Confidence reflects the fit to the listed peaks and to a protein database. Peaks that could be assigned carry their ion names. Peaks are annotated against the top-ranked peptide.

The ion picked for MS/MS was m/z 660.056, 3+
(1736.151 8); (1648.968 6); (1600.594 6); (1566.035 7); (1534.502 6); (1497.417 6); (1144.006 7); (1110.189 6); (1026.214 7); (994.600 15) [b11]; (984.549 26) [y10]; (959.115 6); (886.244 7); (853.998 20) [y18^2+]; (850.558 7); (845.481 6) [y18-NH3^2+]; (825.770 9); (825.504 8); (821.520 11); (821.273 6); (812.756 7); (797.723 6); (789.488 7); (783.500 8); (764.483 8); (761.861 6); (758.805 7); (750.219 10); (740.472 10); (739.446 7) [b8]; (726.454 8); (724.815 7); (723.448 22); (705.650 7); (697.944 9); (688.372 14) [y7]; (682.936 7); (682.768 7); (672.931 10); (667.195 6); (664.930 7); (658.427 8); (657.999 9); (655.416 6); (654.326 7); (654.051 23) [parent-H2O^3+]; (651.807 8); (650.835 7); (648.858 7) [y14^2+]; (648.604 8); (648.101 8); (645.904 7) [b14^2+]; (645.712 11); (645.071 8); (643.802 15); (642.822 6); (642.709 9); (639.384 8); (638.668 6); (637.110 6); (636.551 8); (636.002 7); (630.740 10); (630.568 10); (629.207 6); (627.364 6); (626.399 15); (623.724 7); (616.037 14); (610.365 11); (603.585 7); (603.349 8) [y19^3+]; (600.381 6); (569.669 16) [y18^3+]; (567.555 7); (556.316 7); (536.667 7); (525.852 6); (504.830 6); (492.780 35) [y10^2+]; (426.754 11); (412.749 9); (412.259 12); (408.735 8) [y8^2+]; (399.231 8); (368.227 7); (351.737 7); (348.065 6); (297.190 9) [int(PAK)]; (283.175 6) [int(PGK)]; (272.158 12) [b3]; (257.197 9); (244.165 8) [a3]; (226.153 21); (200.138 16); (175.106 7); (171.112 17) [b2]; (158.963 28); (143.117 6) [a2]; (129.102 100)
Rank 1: VATPGKKGAAIPAKGAKNGKN
Assignment confidence: 90%
Formula: C86H152N28O25
Cleavages seen: 7 of 20
Source protein: Nucleolin (NCL, P19338)
Protein positions: 119-139
Species: Homo sapiens
Neutral mass: 1977.146 Da
Residues the ladder does not order: V1-A2, P4-K7, A9-I11, P12-A13, G15-N21

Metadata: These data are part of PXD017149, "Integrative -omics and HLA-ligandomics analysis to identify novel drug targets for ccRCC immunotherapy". Taxonomy: Homo sapiens. Sample conditions: material: tumor tissue; clinical group: clear cell renal cell carcinoma; extract: HLA class II peptides (Tü39 and L243 immunoprecipitation). The workflow contained no protease digestion step. Peptides were fragmented with HCD and the spectra were recorded on LTQ Orbitrap.